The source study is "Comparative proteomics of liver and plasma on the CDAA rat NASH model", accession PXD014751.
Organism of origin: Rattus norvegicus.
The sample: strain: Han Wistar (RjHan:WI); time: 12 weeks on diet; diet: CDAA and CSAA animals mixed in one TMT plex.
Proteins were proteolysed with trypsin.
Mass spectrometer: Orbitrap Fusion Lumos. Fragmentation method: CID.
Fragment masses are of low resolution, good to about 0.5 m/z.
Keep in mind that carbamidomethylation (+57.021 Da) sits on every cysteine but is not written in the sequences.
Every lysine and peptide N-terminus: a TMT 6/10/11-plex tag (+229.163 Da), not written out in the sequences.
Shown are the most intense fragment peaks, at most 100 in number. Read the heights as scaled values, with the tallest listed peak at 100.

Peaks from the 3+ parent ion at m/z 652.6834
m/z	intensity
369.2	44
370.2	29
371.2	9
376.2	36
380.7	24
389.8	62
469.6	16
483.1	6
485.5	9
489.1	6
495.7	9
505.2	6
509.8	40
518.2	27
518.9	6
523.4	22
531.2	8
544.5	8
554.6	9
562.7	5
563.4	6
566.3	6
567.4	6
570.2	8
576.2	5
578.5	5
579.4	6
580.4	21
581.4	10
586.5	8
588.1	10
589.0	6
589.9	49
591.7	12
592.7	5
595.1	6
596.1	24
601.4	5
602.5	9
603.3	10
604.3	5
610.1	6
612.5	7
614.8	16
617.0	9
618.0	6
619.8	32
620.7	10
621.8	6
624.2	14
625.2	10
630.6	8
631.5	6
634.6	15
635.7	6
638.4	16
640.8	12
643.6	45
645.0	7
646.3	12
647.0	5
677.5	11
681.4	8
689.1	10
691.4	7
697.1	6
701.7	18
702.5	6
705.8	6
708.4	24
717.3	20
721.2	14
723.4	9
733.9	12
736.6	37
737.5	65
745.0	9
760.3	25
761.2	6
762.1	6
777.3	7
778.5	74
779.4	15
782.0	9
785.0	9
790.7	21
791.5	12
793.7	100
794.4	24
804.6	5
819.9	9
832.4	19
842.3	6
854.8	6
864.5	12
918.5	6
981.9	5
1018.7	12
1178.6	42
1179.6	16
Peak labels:
376.2	y1
389.8	y5++
509.8	b6++
523.4	y2
562.7	y7++
580.4	y3
581.4	y3 13C
589.9	b7++
638.4	b8++
681.4	y4
689.1	b9++
708.4	b10-H2O++
717.3	b10++ or b4
778.5	y5
779.4	y5 13C
782.0	b11-H2O++
832.4	b5
1018.7	b6
1178.6	b7
1179.6	b7 13C
Likeliest peptide: IQFVDWCPTGFK
Confidence: near certain, 99%
Mods: only the fixed ones
Molecular formula: C87[13C]8H140N18[15N]2O22S
Backbone bonds with an ion: 7 of 11
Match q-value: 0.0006
Neutral mass: 1955.028 Da
Termini: one end was not made by the enzyme
Stretches of unproven order: I1-D5